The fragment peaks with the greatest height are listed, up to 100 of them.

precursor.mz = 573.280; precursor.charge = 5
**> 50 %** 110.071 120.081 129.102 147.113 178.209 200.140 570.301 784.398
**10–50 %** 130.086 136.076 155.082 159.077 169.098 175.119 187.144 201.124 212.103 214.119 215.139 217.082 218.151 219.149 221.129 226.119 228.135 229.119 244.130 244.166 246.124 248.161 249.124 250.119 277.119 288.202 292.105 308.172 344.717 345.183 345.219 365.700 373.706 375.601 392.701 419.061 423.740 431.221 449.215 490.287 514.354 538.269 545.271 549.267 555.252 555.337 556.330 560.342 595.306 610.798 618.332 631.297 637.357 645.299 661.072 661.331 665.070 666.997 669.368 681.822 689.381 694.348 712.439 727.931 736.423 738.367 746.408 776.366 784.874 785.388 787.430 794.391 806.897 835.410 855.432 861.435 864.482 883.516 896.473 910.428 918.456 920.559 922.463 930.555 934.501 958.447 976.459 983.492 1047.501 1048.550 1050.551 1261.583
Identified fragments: 147.11 = y1 +K, 218.15 = y2 +A, 560.34 = y5 +DKV, 689.38 = y6 +E, 746.41 = y7 +G, 373.71 = y7++, 861.44 = y8 +D, 431.22 = y8++, 976.46 = y9 +D, 545.27 = y10++ +L, 1261.58 = y12 +GD, 631.30 = y12++, 681.82 = y13++ +T, 738.37 = y14++ +L, 806.90 = y15++ +H, 538.27 = y15+++, 835.41 = y16++ +G, 667.00 = y19+++ +TDI, 129.10 = y1-H2O, 130.09 = y1-NH3, 200.14 = y2-H2O, 201.12 = y2-NH3, 958.45 = y9-H2O, 228.14 = a2, 308.17 = internal IGH, 110.07 = Imm-H, 136.08 = Imm-Y
Best candidate: [+42.0106]-VNYAM[+15.9949]NITDIGHLTGDLDDGEDKVAK
Confidence: high, 90%
Theoretical neutral mass: 2861.3389 Da | Intensity explained: 31% | Bonds covered: 14 of 25 | Neutral mass: 2861.364 Da | Stretches of unproven order: V1-I7, T8-I10, G15-D16, D22-V24

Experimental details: Biological source: Borreliella burgdorferi. Conditions of this sample: run type: fraction series; strain: B31-5A4; extract: total proteome, high pH reversed-phase fractionation; fraction: fraction 14.